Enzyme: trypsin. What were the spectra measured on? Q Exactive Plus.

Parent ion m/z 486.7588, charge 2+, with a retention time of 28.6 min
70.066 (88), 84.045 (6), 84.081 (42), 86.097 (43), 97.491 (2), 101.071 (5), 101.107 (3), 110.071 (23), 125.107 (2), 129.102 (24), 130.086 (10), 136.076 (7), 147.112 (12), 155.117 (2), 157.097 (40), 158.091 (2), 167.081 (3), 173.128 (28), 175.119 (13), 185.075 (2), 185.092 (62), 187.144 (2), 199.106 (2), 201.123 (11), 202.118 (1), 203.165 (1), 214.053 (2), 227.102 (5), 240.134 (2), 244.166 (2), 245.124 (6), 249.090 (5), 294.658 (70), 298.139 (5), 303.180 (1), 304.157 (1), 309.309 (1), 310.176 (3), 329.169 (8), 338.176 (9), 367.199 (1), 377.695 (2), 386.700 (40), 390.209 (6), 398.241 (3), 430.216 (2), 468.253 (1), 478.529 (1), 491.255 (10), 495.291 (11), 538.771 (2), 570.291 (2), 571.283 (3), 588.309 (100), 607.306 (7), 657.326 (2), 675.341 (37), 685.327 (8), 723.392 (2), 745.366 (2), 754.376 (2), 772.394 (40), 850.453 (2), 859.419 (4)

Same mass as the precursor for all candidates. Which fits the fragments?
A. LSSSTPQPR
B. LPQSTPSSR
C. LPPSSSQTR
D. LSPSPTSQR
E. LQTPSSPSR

Which one? D, LSPSPTSQR. Series b and y, matched ions: 6 for A, 3 for B, 4 for C, 13 for D and 3 for E.

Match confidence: 0.99
Peak annotations: 175.12 (y1); 303.18 (y2); 390.21 (y3); 491.26 (y4); 588.31 (y5); 294.66 (y5^2); 675.34 (y6); 338.18 (y6^2); 772.39 (y7); 386.70 (y7^2); 859.42 (y8); 430.22 (y8^2); 201.12 (b2); 158.09 (y1-NH3); 571.28 (y5-NH3); 657.33 (y6-H2O); 329.17 (y6-H2O^2); 754.38 (y7-H2O); 377.70 (y7-H2O^2); 367.20 (b4-H2O); 173.13 (a2); 157.10 (internal-SP-CO); 167.08 (internal-SP-H2O); 185.09 (internal-SP); 199.11 (internal-PT); 70.07 (imm. P); 84.05 (imm. Q-NH3); 86.10 (imm. L/I); 101.07 (imm. Q)